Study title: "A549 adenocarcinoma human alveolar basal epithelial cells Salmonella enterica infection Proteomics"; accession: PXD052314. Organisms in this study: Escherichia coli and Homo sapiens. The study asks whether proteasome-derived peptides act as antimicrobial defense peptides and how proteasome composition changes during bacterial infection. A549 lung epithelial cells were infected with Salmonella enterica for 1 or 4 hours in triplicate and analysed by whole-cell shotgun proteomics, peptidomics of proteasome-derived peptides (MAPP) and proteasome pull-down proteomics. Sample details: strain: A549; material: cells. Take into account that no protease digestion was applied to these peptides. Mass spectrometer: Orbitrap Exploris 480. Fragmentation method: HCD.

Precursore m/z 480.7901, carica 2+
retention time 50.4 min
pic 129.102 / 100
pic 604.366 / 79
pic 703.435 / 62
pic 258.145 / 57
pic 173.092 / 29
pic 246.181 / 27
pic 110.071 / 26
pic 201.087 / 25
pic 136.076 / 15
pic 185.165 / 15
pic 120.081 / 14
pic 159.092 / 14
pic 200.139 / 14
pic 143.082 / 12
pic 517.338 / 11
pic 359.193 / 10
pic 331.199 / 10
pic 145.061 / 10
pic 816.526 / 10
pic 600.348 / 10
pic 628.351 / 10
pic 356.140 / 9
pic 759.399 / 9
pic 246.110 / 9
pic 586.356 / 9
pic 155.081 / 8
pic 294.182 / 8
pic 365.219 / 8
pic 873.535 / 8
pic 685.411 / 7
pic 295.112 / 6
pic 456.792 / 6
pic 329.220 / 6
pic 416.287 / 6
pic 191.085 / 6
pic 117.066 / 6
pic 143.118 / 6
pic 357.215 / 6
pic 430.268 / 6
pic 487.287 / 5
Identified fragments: y2 at 246.181 | y4 at 416.287 | y5 at 517.338 | y6 at 604.366 | y7 at 703.435 | y8 at 816.526 | y9 at 873.535 | b2 at 145.061 | b3 at 258.145 | b4 at 357.215 | y6-H2O at 586.356 | a2 at 117.066 | a4 at 329.220 | int(STG) at 246.110 | int(STGL) at 359.193
What it could be:
1) SGLVSTGLKV	99%
Modifications: none
Calculated monoisotopic mass: 959.5651 Da
Precursor error: +0.5 ppm
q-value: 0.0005
Protein: Elongation factor 2 (EEF2, P13639)
Residues: 418-427
Organism: Homo sapiens
Observed mass: 959.566 Da